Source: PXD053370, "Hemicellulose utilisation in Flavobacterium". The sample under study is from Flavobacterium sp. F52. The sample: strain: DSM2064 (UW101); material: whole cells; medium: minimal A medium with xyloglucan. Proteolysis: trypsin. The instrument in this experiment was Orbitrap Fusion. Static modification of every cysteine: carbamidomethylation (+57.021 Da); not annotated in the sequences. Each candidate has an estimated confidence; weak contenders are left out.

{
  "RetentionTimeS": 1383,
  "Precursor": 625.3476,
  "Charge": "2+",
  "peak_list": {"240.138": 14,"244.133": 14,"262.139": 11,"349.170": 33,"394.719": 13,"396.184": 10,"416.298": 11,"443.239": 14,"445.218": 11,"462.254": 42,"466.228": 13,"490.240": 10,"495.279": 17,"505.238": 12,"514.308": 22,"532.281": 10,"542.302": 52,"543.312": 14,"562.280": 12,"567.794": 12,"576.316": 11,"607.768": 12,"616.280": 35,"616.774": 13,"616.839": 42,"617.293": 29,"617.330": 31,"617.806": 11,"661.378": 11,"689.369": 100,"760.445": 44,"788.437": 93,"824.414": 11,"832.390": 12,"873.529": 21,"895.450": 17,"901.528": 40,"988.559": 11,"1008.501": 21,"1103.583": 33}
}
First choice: RNATVFVISDK (99%)
Modified residues: none
Molecular formula: C55H92N16O17
Theoretical neutral mass: 1248.6826 Da
Backbone bonds with an ion: 7 of 10
Measured neutral mass: 1248.681 Da
Ions assigned: 262.139 y2, 349.170 y3, 394.719 b7++, 443.239 b4, 462.254 y4, 514.308 a5, 542.302 b5, 543.312 y5-H2O, 616.839 precursor-NH3++, 661.378 a6, 689.369 b6, 760.445 a7, 788.437 b7, 873.529 a8, 901.528 b8, 988.559 b9, 1103.583 b10